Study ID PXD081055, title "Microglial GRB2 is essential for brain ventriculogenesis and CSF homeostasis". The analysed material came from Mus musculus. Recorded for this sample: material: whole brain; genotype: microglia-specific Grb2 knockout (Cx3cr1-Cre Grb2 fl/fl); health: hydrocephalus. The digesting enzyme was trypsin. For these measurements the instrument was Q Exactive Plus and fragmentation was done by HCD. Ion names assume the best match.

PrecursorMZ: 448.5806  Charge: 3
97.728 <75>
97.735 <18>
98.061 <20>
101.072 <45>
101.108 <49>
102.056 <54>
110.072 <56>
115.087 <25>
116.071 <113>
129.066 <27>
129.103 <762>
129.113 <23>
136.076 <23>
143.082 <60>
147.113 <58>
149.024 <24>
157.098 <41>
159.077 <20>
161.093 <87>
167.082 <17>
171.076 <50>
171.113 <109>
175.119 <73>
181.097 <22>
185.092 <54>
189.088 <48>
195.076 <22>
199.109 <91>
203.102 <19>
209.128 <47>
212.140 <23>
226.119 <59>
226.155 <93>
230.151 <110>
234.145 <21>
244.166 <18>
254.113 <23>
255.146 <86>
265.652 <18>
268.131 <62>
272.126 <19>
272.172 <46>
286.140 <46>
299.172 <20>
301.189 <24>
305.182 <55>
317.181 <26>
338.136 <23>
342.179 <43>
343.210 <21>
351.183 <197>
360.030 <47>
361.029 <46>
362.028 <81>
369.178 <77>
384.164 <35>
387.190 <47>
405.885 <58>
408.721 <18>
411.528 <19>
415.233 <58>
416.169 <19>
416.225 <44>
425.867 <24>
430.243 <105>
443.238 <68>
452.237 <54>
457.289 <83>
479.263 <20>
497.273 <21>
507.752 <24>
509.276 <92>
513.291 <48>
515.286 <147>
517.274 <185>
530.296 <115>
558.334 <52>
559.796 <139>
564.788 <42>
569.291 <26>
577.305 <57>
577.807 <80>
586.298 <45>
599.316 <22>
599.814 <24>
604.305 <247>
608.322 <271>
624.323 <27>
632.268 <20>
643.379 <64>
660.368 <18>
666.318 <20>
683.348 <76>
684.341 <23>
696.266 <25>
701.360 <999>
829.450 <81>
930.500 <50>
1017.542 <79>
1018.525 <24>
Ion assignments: 175.119 = y1 +R | 272.172 = y2 +P | 343.210 = y3 +A | 430.243 = y4 +S | 517.274 = y5 +S | 604.305 = y6 +S | 701.360 = y7 +P | 351.183 = y7^2 | 829.450 = y8 +K | 415.233 = y8^2 | 930.500 = y9 +T | 1017.542 = y10 +S | 509.276 = y10^2 | 559.796 = y11^2 +T | 608.322 = y12^2 +P | 405.885 = y12^3 | 226.155 = b2 +KP | 515.286 = b5 +TST | 643.379 = b6 +K | 255.146 = y2-17 | 586.298 = y6-18 | 683.348 = y7-18 | 342.179 = y7-18^2 | 599.316 = y12-18^2 | 599.814 = y12-17^2 | 209.128 = b2-17 | 199.109 = b4-17^2 | 497.273 = b5-18 | 101.108 = a1 | 157.098 = int(PS-28) | 159.077 = int(SA) | 161.093 = int(TS-28) | 167.082 = int(PS-18) | 171.076 = int(TS-18) | 185.092 = int(PS) | 189.088 = int(TS) | 212.140 = int(TK-18) | 230.151 = int(TK) | 254.113 = int(PSS-18) | 268.131 = int(PTS-18) | 272.126 = int(PSS) | 286.140 = int(PTS) | 299.172 = int(STK-18) | 317.181 = int(STK) | 387.190 = int(PTST) | 129.113 = R immonium
Interpretation: KPTSTKPSSSAPR (99%)
Mods: none; Monoisotopic mass: 1342.7205 Da; Precursor error: -0.4 ppm; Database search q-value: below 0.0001; Species: Mus musculus; Neutral mass: 1342.720 Da; Order taken from the database: none